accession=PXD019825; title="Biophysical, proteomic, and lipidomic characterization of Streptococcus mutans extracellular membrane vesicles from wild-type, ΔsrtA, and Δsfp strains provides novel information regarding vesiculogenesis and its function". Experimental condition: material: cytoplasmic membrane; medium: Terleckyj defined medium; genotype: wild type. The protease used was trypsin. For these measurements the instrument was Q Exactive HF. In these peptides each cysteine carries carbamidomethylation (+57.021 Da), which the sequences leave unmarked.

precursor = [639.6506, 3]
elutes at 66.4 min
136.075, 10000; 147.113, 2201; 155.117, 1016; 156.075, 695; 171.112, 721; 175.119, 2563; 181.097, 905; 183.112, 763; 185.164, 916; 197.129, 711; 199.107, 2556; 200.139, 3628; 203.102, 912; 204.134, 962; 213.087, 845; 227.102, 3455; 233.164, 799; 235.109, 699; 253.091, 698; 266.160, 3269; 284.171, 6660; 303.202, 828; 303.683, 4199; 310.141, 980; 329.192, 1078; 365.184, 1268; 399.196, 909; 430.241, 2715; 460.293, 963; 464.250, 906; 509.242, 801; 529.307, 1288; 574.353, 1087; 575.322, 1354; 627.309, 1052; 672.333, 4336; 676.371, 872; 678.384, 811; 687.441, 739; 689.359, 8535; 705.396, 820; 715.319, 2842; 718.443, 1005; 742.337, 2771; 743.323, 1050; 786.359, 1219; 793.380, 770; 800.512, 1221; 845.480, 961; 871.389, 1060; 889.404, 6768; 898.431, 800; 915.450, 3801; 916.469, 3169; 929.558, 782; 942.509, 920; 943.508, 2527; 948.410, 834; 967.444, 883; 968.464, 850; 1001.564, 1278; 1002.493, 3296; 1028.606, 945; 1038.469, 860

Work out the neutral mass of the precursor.
With 1.00728 as the proton mass, (m/z − 1.00728) × 3 = 1915.930 Da.

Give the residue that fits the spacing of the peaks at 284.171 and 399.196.
The residue matching the gap of 115.025 is aspartate (D), residue mass 115.027.

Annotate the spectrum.
147.113 [y1], 284.171 [y2], 399.196 [y3], 627.309 [y5], 742.337 [y6], 889.404 [y7], 1002.493 [y8], 460.293 [b4], 575.322 [b5], 689.359 [b6], 915.450 [b8], 266.160 [y2-H2O], 871.389 [y7-H2O], 672.333 [b6-NH3], 898.431 [b8-NH3]

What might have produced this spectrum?
KFLADNPEIFDDIDHK
Reliability: 0.99